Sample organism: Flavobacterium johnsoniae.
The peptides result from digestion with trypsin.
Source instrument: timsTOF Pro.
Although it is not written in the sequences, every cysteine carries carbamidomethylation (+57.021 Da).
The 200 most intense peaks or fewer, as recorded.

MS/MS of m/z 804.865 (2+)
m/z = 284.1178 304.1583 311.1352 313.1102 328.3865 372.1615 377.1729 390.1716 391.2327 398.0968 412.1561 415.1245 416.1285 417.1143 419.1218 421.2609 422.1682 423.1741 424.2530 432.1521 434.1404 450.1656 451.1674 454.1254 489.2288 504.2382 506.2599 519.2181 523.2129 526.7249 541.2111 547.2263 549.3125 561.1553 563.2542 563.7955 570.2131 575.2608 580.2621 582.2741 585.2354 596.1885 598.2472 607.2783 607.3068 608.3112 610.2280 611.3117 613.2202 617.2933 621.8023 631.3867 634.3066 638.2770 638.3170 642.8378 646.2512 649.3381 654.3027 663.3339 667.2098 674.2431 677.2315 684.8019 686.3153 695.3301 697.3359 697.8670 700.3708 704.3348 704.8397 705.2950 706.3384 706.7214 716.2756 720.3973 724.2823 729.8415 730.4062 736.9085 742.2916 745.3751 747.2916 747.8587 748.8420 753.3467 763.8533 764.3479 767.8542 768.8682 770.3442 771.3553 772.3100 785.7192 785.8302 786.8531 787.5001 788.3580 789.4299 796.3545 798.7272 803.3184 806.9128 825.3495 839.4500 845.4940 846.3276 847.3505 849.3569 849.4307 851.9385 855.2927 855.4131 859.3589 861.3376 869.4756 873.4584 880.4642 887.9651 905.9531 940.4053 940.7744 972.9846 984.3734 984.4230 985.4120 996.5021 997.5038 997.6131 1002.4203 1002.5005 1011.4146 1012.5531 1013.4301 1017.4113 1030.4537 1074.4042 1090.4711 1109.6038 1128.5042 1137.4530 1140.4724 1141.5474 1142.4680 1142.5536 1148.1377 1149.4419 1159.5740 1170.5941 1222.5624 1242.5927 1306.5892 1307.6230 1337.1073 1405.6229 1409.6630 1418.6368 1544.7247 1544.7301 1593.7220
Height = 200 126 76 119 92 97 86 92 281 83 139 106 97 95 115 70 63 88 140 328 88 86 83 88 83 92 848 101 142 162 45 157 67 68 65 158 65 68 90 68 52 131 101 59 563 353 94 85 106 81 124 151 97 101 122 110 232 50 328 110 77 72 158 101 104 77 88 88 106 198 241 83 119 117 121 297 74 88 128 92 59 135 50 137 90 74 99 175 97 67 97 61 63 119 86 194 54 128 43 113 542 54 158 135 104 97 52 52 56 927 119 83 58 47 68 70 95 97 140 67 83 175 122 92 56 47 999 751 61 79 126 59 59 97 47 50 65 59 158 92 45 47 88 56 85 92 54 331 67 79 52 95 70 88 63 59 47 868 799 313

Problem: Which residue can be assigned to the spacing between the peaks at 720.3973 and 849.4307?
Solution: The gap amounts to 129.0334; the matching residue is glutamate (E) at residue mass 129.0426.

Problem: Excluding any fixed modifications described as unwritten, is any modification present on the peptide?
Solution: Yes. On the peptide: oxidation on M4.

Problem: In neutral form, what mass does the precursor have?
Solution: 1607.715 Da, obtained as 2 × (m/z − 1.00728).

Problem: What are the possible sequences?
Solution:
  NSTM(+15.99)YFEITDFPK, probability 99%

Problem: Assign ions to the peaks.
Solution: 391.2327 -> y3, 506.2599 -> y4, 607.3068 -> y5, 720.3973 -> y6, 849.4307 -> y7, 996.5021 -> y8, 1159.5740 -> y9, 1306.5892 -> y10, 704.3348 -> y11(2+), 747.8587 -> y12(2+), 450.1656 -> b4, 613.2202 -> b5, 1002.4203 -> b8, 489.2288 -> y4-NH3, 1141.5474 -> y9-H2O, 695.3301 -> y11-H2O(2+), 432.1521 -> b4-H2O, 742.2916 -> b6-H2O, 984.4230 -> b8-H2O, 985.4120 -> b8-NH3, 422.1682 -> a4, 585.2354 -> a5, 796.3545 -> p-NH3(2+), 412.1561 -> TM(+15.99)Y internal, 608.3112 -> y5 13C, 704.8397 -> y11(2+) 13C, 997.5038 -> y8 13C, 1142.5536 -> y9-H2O 13C